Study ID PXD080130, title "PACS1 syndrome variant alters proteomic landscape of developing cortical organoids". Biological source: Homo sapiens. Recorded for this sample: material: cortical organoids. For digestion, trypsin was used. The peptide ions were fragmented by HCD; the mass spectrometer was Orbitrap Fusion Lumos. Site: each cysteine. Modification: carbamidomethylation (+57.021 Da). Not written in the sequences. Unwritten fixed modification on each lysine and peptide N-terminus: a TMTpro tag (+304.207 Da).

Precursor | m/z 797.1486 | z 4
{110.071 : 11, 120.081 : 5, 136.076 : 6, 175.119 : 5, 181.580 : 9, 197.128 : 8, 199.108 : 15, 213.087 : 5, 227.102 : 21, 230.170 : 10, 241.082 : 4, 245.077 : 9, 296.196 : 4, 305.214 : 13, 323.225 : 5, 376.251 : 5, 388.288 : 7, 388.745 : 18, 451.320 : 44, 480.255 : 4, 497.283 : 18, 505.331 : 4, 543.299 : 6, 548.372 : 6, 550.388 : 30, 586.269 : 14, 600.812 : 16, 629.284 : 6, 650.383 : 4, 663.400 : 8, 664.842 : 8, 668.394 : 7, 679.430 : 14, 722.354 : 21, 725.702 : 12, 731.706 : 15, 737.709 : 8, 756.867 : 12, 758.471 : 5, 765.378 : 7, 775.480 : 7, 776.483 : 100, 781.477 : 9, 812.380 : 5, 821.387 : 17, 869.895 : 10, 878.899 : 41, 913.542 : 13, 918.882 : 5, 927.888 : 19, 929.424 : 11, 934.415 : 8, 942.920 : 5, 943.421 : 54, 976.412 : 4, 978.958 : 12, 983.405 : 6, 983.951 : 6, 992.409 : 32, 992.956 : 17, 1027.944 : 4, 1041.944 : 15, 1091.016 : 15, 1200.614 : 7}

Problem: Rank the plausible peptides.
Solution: ALSSLHGDDQDS[Phospho]EDEVLTIPEVK, 0.99

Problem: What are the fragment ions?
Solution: immonium H at 110.071 | int. PE-CO at 199.108 | int. PE at 227.102 | int. ED at 245.077 | intact tag at 305.214 | b1 at 376.251 | y4 2+ at 388.745 | y1 at 451.320 | b8 2+ at 543.299 | a3 at 548.372 | y2 at 550.388 | b9 2+ at 600.812 | b4 at 663.400 | b10 2+ at 664.842 | y3 at 679.430 | b11 2+ at 722.354 | b12-H3PO4 2+ at 756.867 | b5-H2O at 758.471 | b5 at 776.483 | b13-H3PO4 2+ at 821.387 | b14-H3PO4 2+ at 878.899 | b6 at 913.542 | b14-H2O 2+ at 918.882 | b14 2+ at 927.888 | b15-H3PO4 2+ at 943.421 | b15-H2O 2+ at 983.405 | b15 2+ at 992.409 | b16-H3PO4 2+ at 992.956 | b16 2+ at 1041.944 | b9 at 1200.614